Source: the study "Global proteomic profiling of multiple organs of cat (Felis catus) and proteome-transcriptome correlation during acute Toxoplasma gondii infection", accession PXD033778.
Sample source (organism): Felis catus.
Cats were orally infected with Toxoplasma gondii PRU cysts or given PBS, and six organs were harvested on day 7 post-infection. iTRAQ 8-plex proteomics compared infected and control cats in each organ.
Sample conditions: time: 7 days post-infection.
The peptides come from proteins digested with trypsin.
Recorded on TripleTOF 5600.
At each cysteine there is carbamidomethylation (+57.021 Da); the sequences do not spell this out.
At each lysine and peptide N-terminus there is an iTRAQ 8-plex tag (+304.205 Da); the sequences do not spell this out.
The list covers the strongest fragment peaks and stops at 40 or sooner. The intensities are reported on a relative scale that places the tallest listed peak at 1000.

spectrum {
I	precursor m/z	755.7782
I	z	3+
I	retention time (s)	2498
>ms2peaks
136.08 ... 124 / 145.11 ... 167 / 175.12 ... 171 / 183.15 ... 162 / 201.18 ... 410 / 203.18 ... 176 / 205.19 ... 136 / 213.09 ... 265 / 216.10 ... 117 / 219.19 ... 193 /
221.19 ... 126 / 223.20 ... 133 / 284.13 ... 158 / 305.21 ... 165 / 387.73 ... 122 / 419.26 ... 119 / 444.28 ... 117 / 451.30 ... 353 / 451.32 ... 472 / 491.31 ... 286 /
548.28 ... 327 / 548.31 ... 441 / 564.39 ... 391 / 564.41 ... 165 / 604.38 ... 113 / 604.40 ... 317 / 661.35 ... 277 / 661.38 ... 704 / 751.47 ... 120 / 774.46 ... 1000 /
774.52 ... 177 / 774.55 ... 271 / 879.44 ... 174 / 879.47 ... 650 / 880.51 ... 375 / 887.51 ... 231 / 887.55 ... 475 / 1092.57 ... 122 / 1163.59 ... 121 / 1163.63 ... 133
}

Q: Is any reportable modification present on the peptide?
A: No.

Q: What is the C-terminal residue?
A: That is lysine (K).

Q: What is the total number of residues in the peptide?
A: It contains 15 residues.

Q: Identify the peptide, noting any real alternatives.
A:
  SVIFEPDAISQPIIK - 99%

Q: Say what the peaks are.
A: 451.32 = y1 | 564.39 = y2 | 774.55 = y4 | 491.31 = b2 | 604.40 = b3 | 751.47 = b4 | 880.51 = b5 | 1092.57 = b7 | 1163.63 = b8 | 284.13 = PDA internal | 305.21 = tag ion

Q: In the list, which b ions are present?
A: b2, b3, b4, b5, b7 and b8.